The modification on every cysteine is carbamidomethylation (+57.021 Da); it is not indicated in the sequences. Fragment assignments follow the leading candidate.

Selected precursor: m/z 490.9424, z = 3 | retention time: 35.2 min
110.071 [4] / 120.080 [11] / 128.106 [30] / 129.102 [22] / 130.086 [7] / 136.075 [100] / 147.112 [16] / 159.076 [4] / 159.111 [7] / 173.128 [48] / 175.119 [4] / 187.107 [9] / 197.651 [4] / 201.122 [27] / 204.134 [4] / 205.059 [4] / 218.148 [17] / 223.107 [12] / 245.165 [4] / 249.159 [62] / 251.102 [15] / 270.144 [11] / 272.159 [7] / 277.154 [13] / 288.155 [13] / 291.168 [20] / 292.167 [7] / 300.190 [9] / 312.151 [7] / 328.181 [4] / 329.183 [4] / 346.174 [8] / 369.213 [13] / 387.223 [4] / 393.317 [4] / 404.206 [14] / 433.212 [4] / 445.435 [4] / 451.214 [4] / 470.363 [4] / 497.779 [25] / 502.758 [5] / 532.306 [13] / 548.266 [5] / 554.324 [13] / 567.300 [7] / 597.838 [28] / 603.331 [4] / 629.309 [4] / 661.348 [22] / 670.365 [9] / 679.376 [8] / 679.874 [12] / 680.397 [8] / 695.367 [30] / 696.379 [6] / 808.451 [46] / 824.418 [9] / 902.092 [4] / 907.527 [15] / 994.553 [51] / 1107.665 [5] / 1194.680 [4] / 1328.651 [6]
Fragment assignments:
147.112,y(1)
218.148,y(2)
404.206,y(4)
532.306,y(5)
695.367,y(6)
808.451,y(7)
907.527,y(8)
994.553,y(9)
497.779,y(9)^2
554.324,y(10)^2
1194.680,y(11)
597.838,y(11)^2
679.376,y(12)^2
277.154,b(2)
129.102,y(1)-H2O
130.086,y(1)-NH3
201.122,y(2)-NH3
329.183,y(3)-H2O
670.365,y(12)-H2O^2
346.174,b(3)-H2O
249.159,a(2)
159.111,internal SV-CO
187.107,internal SV
223.107,internal YS-CO
251.102,internal YS
270.144,internal SLS-H2O
288.155,internal SLS
300.190,internal LSV
387.223,internal SLSV
451.214,internal YSLS
136.075,imm. Y
679.874,y(12)^2+i
Plausible peptides:
1. LYSLSVLYKGEAK, near certain
Mods: none
Elemental formula: C69H111N15O20
Theoretical neutral mass: 1469.8130 Da
Precursor error: -5.2 ppm
Cleavages seen: 11 of 12
Source protein: Synaptobrevin homolog YKT6 (YKT6, O15498)
Protein's organism: Homo sapiens
Neutral mass: 1469.805 Da
Order taken from the database: G10-E11

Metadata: Biological source: Homo sapiens. The enzyme used for digestion was trypsin. Ions fragmented via HCD.